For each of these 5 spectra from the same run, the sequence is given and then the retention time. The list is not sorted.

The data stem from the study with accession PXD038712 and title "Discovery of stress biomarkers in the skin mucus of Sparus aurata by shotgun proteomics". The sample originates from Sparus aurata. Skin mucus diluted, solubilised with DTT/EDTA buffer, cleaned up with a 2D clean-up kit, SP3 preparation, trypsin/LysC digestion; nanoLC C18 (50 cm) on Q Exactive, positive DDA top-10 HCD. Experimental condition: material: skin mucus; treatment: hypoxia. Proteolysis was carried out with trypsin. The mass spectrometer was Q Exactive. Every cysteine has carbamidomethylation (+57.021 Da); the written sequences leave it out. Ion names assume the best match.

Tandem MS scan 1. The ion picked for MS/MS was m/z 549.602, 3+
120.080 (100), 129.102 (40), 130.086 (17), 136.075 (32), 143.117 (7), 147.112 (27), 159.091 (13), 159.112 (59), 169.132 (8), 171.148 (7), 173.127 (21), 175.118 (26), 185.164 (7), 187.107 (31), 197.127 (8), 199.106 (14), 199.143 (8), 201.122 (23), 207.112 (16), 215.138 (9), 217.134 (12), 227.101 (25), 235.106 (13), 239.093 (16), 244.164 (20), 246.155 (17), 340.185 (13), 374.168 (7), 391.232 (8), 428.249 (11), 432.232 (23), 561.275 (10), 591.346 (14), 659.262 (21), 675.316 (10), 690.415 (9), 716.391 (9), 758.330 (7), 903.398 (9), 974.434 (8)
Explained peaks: 120.080 is imm(F), 159.091 is imm(W), 159.112 is a(2), 175.118 is y(1), 187.107 is b(2), 199.106 is PE-CO internal, 227.101 is PE internal, 246.155 is y(2), 340.185 is PEL internal, 374.168 is FPE internal, 432.232 is y(3), 561.275 is y(4), 675.316 is y(5), 903.398 is y(7), 974.434 is y(8)
Proposed sequence: SVFPELANNNEWAR
Certainty: confident, 99%
RT: 111.3 min

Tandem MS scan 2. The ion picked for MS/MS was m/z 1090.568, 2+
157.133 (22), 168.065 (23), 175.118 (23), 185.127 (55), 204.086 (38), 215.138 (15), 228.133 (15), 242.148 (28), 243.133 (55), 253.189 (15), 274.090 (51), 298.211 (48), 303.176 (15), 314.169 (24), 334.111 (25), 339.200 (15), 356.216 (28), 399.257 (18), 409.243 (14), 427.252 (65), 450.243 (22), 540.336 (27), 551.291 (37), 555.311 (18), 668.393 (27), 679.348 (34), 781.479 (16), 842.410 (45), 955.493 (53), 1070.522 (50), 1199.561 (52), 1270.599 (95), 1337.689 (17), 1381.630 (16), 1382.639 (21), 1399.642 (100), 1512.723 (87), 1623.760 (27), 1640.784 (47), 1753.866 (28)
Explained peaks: 157.133 is a(2), 175.118 is y(1), 185.127 is b(2), 215.138 is LE-CO internal, 242.148 is LQ internal, 243.133 is LE internal, 298.211 is b(3), 303.176 is y(2), 314.169 is LEA internal, 356.216 is LLE internal, 399.257 is a(4), 409.243 is b(4)-H2O, 427.252 is b(4), 450.243 is y(3), 540.336 is b(5), 551.291 is y(4), 668.393 is b(6), 679.348 is y(5), 781.479 is b(7), 842.410 is y(6), 955.493 is y(7), 1070.522 is y(8), 1199.561 is y(9), 1270.599 is y(10), 1381.630 is y(11)-H2O, 1382.639 is y(11)-H2O isotope, 1399.642 is y(11), 1512.723 is y(12), 1623.760 is y(13)-NH3, 1640.784 is y(13), 1753.866 is y(14)
Proposed sequence: ALLELQLEAEDLYQTFQR
Certainty: confident, 99%
RT: 148.4 min

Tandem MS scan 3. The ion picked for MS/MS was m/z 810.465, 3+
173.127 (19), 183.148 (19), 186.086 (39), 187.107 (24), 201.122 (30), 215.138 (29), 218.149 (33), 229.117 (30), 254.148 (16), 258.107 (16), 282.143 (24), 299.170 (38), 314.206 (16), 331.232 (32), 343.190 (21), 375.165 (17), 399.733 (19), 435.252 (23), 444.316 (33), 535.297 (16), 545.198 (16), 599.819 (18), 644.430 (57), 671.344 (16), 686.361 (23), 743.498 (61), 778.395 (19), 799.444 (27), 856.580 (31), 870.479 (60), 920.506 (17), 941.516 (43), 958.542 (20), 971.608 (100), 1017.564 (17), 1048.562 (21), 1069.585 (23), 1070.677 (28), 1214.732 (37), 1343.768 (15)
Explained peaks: 186.086 is b(2), 187.107 is SV internal, 201.122 is y(2)-NH3, 218.149 is y(2), 229.117 is DL internal, 258.107 is QE internal, 282.143 is b(3)-NH3, 299.170 is b(3), 314.206 is y(3)-NH3, 331.232 is y(3), 343.190 is b(7)-H2O++, 399.733 is b(8)-H2O++, 435.252 is b(9)-H2O++, 444.316 is y(4), 644.430 is y(6), 671.344 is b(14)-H2O++, 686.361 is b(7)-NH3, 743.498 is y(7), 778.395 is b(16)-H2O++, 799.444 is b(8)-NH3, 856.580 is y(8), 870.479 is b(9)-NH3, 941.516 is b(10)-NH3, 958.542 is b(10), 971.608 is y(9), 1070.677 is y(10), 1214.732 is y(12), 1343.768 is y(13)
Proposed sequence: QGIGPIHLAAQEGSVDLVSLLLAK
Certainty: confident, 99%
RT: 152.6 min

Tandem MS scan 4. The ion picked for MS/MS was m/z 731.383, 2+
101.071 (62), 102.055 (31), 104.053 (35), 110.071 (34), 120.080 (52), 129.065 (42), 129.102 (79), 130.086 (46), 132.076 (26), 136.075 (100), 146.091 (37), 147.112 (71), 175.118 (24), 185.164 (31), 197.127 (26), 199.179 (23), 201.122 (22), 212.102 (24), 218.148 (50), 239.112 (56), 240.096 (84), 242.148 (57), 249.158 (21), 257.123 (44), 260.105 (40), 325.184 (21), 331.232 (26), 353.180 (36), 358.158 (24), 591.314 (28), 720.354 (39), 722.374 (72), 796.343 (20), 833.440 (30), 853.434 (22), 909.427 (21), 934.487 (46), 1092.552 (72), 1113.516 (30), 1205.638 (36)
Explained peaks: 101.071 is a(1), 102.055 is imm(E), 104.053 is imm(M), 129.102 is y(1)-H2O, 130.086 is y(1)-NH3, 147.112 is y(1), 201.122 is y(2)-NH3, 218.148 is y(2), 239.112 is b(2)-H2O, 240.096 is b(2)-NH3, 242.148 is QL internal, 257.123 is b(2), 331.232 is y(3), 353.180 is b(3)-NH3, 591.314 is y(5), 720.354 is y(6), 722.374 is precursor-H2O++, 833.440 is y(7), 853.434 is b(8)-H2O, 934.487 is y(8), 1092.552 is y(10), 1113.516 is b(10)-H2O, 1205.638 is y(11)
Proposed sequence: QQLGTTIEMEIAK
Certainty: confident, 99%
RT: 91.7 min

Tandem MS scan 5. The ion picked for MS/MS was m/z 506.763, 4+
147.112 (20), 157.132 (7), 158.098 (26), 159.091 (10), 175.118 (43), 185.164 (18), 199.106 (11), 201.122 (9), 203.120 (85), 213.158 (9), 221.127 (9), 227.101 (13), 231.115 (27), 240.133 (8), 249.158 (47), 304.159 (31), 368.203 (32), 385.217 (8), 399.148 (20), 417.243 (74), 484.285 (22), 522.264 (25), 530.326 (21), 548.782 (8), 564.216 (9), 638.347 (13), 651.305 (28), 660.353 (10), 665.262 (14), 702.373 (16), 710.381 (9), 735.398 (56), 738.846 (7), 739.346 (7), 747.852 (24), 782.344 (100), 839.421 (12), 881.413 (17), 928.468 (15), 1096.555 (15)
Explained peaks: 175.118 is y(1), 185.164 is a(2), 213.158 is b(2), 304.159 is y(2), 385.217 is LRD internal, 399.148 is PEGD internal, 417.243 is y(3), 484.285 is b(4), 530.326 is y(4), 548.782 is b(9)++, 702.373 is y(6), 710.381 is b(6), 738.846 is b(13)-H2O++, 739.346 is b(13)-NH3++, 747.852 is b(13)++, 839.421 is b(7), 928.468 is y(8), 1096.555 is b(9)
Proposed sequence: VLRDPEEKEPEGDILER
Certainty: confident, 99%
Likely also present: MVMEAFER, charge 2, m/z 506.73; its peaks: 231.115 is b(2), 522.264 is y(4), 651.305 is y(5), 782.344 is y(6), 881.413 is y(7)
RT: 67.7 min